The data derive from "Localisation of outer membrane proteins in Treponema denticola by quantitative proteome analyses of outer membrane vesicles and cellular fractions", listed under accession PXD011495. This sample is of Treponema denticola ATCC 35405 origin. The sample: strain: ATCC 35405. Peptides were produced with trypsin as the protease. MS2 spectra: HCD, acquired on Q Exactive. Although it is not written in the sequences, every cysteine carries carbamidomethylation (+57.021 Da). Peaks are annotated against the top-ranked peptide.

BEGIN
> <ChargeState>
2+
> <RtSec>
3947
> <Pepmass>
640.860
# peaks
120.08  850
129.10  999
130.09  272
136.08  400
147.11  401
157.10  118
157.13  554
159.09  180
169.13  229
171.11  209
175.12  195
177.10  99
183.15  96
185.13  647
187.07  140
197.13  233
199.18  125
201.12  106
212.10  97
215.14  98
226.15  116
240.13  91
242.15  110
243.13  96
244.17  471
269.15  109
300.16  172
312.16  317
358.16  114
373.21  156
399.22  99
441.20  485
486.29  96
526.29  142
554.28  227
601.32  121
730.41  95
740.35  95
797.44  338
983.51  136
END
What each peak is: 129.10 y1-H2O, 130.09 y1-NH3, 147.11 y1, 157.13 a2, 185.13 b2, 226.15 y2-H2O, 242.15 internal ALG, 244.17 y2, 300.16 internal LGE, 312.16 internal PVD, 358.16 internal DEL, 399.22 y7²⁺, 441.20 internal EPVD, 486.29 y4, 554.28 internal PVDEL, 601.32 y5, 797.44 y7, 983.51 y9
Likeliest peptide: IALGEPVDELPK
Confidence: 99%
Intensity explained: 59%
Backbone bonds with an ion: 7 of 11
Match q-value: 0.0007
Protein match: CarB family protein (TDE_2209, Q73KK9)
Residues: 301-312
Taxon: Treponema denticola